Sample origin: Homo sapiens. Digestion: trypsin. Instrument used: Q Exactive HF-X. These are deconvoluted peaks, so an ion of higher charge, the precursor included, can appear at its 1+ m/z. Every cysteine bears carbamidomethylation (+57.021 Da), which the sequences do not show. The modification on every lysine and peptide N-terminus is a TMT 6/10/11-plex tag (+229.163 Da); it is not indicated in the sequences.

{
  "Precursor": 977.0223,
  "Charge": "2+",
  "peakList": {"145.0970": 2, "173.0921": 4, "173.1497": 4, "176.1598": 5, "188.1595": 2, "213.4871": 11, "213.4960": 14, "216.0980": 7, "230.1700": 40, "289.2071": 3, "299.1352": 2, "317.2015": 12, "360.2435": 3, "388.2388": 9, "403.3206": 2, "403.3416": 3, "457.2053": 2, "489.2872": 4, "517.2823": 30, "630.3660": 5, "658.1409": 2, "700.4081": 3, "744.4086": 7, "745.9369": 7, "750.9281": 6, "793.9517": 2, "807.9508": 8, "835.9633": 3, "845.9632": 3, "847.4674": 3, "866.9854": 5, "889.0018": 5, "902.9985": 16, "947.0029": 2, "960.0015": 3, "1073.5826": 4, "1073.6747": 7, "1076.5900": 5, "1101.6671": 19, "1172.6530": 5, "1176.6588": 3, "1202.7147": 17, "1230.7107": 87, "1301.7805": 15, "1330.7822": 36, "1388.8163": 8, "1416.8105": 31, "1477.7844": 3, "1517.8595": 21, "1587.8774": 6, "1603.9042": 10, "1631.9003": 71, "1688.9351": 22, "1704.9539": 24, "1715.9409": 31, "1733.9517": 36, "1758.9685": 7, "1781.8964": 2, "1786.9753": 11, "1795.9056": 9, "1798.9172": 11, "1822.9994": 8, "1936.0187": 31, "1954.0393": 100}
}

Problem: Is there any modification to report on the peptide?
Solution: No, none to report.

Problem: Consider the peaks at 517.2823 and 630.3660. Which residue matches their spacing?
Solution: For a gap of 113.0837, the match is leucine or isoleucine (L/I), with residue mass 113.0841.

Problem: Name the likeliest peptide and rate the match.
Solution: SAELNKEVSTNTAM, 0.99

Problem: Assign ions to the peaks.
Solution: b7 = 1230.7107, b11 = 1631.9003, cleaved tag = 230.1700, b9 = 1416.8105, b3 = 517.2823, b10 = 1517.8595, b6 = 1101.6671, a7 = 1202.7147, b1 = 317.2015, a11 = 1603.9042, b2 = 388.2388, a9 = 1388.8163, internal-TN = 216.0980, b5 = 744.4086, a6 = 1073.6747, b4 = 630.3660, b12^2 = 866.9854, a3 = 489.2872, internal-TA = 173.0921, a1 = 289.2071, a2 = 360.2435, internal-TA-CO = 145.0970

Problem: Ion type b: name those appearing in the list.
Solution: b1, b2, b3, b4, b5, b6, b7, b9, b10, b11 and b12.